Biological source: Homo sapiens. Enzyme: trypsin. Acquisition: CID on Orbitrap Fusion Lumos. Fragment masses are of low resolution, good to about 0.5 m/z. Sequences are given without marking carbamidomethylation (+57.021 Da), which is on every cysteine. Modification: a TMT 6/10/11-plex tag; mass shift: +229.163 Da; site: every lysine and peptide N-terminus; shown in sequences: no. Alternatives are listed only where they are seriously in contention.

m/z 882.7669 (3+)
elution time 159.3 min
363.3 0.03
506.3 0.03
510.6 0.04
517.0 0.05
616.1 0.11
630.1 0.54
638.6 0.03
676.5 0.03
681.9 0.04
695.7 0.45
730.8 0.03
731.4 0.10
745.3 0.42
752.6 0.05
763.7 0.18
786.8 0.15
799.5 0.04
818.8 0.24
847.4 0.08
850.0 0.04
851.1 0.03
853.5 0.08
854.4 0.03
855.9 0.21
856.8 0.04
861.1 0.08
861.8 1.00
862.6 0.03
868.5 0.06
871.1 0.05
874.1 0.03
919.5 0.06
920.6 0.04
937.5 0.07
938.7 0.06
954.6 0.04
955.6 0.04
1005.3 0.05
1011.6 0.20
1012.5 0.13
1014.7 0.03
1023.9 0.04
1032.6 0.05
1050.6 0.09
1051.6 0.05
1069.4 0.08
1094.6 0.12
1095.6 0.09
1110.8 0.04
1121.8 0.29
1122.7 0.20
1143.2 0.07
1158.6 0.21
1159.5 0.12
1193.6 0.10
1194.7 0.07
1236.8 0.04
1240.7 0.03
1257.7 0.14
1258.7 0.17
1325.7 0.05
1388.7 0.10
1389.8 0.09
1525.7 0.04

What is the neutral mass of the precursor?
2645.279 Da, i.e. (m/z − 1.00728) × 3.

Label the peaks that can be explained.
{"y3": 363.3, "y6": 752.6, "y7": 853.5, "y8": 954.6, "y9": 1011.6, "y10": 1158.6, "y11": 1257.7, "y12": 1388.7, "y13": 1525.7, "y13++": 763.7, "y15++": 855.9, "y19++": 1014.7, "b2": 506.3, "b4": 676.5, "b8": 1050.6, "b9": 1121.8, "b10": 1258.7, "b10++": 630.1, "b11++": 695.7, "b12++": 745.3, "b13++": 818.8, "b18++": 1069.4, "b21++": 1236.8, "b7-H2O": 919.5, "b8-H2O": 1032.6, "y7 iso1": 854.4, "b7-H2O iso1": 920.6, "y9 iso1": 1012.5, "b8 iso1": 1051.6, "b9 iso1": 1122.7, "y10 iso1": 1159.5}

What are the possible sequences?
FELGSSSIAHMVM(ox)GTTNQFSTR [near certain]